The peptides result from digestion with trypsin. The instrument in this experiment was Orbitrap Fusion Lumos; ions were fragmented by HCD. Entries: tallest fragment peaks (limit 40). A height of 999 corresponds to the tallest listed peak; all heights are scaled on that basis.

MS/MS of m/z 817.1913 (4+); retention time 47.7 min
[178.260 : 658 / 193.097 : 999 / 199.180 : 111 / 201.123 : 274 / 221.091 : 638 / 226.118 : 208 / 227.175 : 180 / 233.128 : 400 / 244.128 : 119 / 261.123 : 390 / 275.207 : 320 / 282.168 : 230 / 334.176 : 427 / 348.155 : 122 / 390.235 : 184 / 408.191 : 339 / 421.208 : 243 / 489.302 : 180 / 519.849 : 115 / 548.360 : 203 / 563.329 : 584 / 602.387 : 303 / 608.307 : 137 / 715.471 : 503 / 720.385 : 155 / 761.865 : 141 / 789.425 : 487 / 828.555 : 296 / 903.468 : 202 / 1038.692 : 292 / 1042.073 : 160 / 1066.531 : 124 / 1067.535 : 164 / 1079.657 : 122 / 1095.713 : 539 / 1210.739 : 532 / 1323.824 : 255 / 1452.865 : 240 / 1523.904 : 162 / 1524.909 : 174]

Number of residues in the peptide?
29 residues.

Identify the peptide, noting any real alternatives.
GYLSPYFINKPDTM[+15.9949]VAELDGPLILLVDKK [confident, 99%]

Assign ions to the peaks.
193.097 -> a2; 199.180 -> LI-CO internal; 201.123 -> LS internal; 221.091 -> b2; 227.175 -> LI internal; 233.128 -> PY-CO internal; 244.128 -> DK internal; 261.123 -> PY internal; 275.207 -> y2; 334.176 -> b3; 348.155 -> SPY internal; 390.235 -> y3; 408.191 -> PYF internal; 421.208 -> b4; 489.302 -> y4; 519.849 -> y9^2; 548.360 -> y10^2; 602.387 -> y5; 715.471 -> y6; 828.555 -> y7; 1038.692 -> y9; 1042.073 -> y19^2; 1095.713 -> y10; 1210.739 -> y11; 1323.824 -> y12; 1452.865 -> y13; 1523.904 -> y14; 1524.909 -> y14 isotope